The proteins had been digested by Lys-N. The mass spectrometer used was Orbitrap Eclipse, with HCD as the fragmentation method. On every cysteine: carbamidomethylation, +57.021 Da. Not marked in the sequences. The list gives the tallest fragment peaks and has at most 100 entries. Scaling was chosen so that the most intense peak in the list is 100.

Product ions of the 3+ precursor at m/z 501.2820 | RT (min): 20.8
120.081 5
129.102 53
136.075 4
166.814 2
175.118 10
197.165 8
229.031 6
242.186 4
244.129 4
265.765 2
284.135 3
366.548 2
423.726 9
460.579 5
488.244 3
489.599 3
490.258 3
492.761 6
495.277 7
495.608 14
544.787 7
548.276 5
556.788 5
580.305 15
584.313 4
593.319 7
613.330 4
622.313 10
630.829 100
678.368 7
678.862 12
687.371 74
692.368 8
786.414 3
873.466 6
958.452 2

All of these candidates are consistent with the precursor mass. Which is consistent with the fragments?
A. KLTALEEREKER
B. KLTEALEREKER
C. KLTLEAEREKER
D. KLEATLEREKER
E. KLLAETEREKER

Choice A (KLTALEEREKER).

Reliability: almost certain
Marked peaks: y1 at 175.118; b2 at 242.186; y6^2 at 423.726; y7^2 at 488.244; parent-H2O^3 at 495.277; parent-NH3^3 at 495.608; y8^2 at 544.787; y9^2 at 580.305; y10-NH3^2 at 622.313; y10^2 at 630.829; y11-H2O^2 at 678.368; y11-NH3^2 at 678.862; y11^2 at 687.371; y7-NH3 at 958.452